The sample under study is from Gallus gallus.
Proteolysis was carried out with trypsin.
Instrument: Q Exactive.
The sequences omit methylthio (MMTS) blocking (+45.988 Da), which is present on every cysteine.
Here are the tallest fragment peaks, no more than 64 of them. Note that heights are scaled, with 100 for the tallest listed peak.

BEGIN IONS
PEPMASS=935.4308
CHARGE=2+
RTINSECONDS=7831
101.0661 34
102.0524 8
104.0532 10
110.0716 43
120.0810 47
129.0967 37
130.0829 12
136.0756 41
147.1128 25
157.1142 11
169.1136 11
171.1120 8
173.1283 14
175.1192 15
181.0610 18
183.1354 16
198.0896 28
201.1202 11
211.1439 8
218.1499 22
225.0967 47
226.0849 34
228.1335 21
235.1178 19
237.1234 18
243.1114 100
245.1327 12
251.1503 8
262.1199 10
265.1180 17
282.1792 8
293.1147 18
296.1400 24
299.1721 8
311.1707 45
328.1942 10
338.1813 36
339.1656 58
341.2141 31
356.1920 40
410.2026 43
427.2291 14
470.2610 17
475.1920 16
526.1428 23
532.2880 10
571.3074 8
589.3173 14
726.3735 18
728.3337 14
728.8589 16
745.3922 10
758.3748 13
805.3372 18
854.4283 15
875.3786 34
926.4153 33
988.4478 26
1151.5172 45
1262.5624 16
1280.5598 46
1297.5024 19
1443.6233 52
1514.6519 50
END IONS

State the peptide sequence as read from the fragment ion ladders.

Precursor at m/z 935.4308 and 2+, hence neutral mass 1868.847 Da.

y series, read from the C-terminus, starting from water plus a proton (19.018):
y1 147.1128: +128.0950 = K
y2 218.1499: +71.0371 = A
y? 589.3173: +371.1674 = a gap (residues unknown)
y? 726.3735: +137.0562 = H
y? 875.3786: +149.0051 = C(+45.99)
y? 988.4478: +113.0692 = L/I
y? 1151.5172: +163.0694 = Y
y? 1280.5598: +129.0426 = E
y? 1443.6233: +163.0635 = Y
y? 1514.6519: +71.0286 = A
From the last y ion to the intact peptide (MH+): 355.20 = a gap (residues unknown)

b ladder from the N-terminus, baseline proton = 1.007:
b2 243.1114: +242.1041 = perhaps N + Q (order unknown)
b3 356.1920: +113.0806 = L/I
b4 427.2291: +71.0371 = A

Putting the steps together: [gap 242.1041]LAYEYLCH[gap 371.1674]AK. This is not a full sequence. Leu and Ile weigh the same, so both are written L.

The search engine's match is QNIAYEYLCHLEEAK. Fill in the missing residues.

242.1041 Da is QN, whose residues add up to 242.102.
371.1674 Da is LEE, whose residues add up to 371.169.
Its calculated mass is 1868.844 Da, and the precursor gives 1868.847.

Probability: 0.99
Fragment ions: imm(H) = 110.0716, imm(Y) = 136.0756, y(1) = 147.1128, y(2)-NH3 = 201.1202, y(2) = 218.1499, b(2)-H2O = 225.0967, b(2)-NH3 = 226.0849, int. NI = 228.1335, b(2) = 243.1114, int. HL = 251.1503, int. YE-CO = 265.1180, int. YE = 293.1147, int. NIA = 299.1721, a(3) = 328.1942, b(3)-H2O = 338.1813, b(3)-NH3 = 339.1656, b(3) = 356.1920, b(4)-NH3 = 410.2026, b(4) = 427.2291, y(5)-H2O = 571.3074, y(5) = 589.3173, y(6) = 726.3735, y(7) = 875.3786, precursor-H2O 2+ = 926.4153, y(8) = 988.4478, y(9) = 1151.5172, y(10)-H2O = 1262.5624, y(10) = 1280.5598, y(11) = 1443.6233, y(12) = 1514.6519